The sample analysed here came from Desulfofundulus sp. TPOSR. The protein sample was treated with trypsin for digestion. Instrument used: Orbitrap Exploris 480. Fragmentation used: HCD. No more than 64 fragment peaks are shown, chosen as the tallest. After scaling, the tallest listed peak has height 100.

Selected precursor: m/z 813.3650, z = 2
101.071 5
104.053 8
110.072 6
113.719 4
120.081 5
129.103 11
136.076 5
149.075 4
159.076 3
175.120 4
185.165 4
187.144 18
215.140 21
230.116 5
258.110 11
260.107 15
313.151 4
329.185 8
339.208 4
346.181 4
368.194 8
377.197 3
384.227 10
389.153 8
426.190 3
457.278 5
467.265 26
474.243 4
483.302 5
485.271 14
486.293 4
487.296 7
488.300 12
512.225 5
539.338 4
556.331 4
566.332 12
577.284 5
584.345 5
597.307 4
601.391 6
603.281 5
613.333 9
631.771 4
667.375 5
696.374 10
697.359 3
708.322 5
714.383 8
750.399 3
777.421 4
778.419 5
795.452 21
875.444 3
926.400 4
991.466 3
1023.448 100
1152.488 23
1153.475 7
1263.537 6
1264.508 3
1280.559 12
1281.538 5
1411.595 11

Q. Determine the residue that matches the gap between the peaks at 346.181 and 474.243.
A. The spacing comes out at 128.062. That corresponds to glutamine (Q), residue mass 128.059.

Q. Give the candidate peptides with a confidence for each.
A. {"TLMQEPMSMAEAMR": "near certain"}

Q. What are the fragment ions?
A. 175.120 (y(1)+), 377.197 (y(3)+), 577.284 (y(5)+), 708.322 (y(6)+), 926.400 (y(8)+), 1023.448 (y(9)+), 512.225 (y(9)++), 1152.488 (y(10)+), 1280.559 (y(11)+), 1411.595 (y(12)+), 215.140 (b(2)+), 346.181 (b(3)+), 474.243 (b(4)+), 603.281 (b(5)+), 1263.537 (y(11)-NH3+), 631.771 (y(11)-H2O++), 187.144 (a(2)+), 230.116 (int(QE-CO)), 258.110 (int(QE)), 260.107 (int(MQ)), 389.153 (int(MQE)), 101.071 (imm Q), 104.053 (imm M)

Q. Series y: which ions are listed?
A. y1, y3, y5, y6, y8, y9, y10, y11 and y12.